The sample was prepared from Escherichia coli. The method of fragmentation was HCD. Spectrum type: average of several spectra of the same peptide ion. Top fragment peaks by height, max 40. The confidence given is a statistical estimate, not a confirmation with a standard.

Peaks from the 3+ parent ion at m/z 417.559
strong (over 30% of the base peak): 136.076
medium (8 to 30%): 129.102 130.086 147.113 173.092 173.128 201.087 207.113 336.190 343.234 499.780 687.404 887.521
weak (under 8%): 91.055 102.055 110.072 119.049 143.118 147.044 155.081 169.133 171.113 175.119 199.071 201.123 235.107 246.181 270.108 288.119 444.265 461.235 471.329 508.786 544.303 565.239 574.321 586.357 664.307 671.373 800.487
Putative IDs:
1) YAQ(deam)SLTDKPVK (confidence 0.99)
Monoisotopic mass: 1249.6554 Da | Bond coverage: 10 of 10 | Protein match: 5-methyltetrahydropteroyltriglutamate--homocysteine methyltransferase (metE, P25665) | Species: Escherichia coli | Order taken from the database: none
Ions assigned:
- 147.113: y1
- 246.181: y2
- 343.234: y3
- 471.329: y4
- 586.357: y5
- 687.404: y6
- 800.487: y7
- 887.521: y8
- 444.265: y8^2
- 508.786: y9^2
- 544.303: y10^2
- 235.107: b2
- 129.102: y1-H2O
- 130.086: y1-NH3
- 499.780: y9-H2O^2
- 207.113: a2
- 173.092: int. AQ(deam)-CO
- 173.128: int. SL-CO
- 201.087: int. AQ(deam)
- 201.123: int. SL
- 270.108: int. AQ(deam)S-H2O
- 288.119: int. AQ(deam)S
- 136.076: imm(Y)